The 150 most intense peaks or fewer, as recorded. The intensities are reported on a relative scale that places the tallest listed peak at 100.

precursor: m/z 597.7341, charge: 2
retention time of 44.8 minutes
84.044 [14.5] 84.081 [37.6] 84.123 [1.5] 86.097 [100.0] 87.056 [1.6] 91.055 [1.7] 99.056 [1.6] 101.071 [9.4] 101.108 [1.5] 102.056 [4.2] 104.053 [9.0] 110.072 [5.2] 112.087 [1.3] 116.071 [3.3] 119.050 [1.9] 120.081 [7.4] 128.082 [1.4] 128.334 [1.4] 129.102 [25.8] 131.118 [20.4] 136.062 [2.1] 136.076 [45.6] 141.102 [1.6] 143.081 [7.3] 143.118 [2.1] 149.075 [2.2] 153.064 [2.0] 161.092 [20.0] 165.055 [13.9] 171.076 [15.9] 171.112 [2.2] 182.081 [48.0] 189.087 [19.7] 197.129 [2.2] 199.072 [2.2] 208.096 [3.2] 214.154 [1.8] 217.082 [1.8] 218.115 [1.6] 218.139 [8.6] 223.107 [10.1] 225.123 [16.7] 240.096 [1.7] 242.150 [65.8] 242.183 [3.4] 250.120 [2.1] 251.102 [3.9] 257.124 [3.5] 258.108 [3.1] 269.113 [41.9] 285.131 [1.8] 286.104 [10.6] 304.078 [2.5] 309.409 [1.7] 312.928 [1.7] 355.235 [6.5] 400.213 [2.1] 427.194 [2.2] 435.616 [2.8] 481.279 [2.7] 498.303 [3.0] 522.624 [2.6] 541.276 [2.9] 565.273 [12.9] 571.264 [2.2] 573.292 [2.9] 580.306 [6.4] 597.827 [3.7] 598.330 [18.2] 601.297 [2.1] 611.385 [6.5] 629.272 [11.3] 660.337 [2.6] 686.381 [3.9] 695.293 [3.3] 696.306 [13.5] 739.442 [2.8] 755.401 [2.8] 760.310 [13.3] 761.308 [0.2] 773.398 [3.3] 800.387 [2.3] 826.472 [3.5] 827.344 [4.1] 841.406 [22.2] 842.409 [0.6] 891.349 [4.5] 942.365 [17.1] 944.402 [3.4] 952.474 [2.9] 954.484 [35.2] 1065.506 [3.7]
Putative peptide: TSDMMGRM[+15.9949]SY 0.85; TSDMM[+15.9949]GRMSY 0.15
Modifications: oxidation on M8; Calculated monoisotopic mass: 1193.4515 Da; Error: +1.8 ppm; Observed mass: 1193.454 Da
Peak assignments, assuming the first: 104.053: immonium M, 112.087: immonium R-NH3, 136.076: immonium Y, 161.092: a2, 171.076: b2-H2O, 182.081: y1, 189.087: b2, 251.102: y2-H2O, 269.113: y2, 286.104: b3-H2O, 565.273: y5-CH4SO, 629.272: y5, 760.310: y6, 761.308: y6 iso1, 891.349: y7

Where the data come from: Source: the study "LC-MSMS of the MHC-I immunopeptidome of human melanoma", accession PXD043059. Organism: Homo sapiens. Conditions of this sample: extract: MHC class I immunoprecipitated peptides. No protease digestion was performed before the peptides were measured. MS instrument: orbitrap.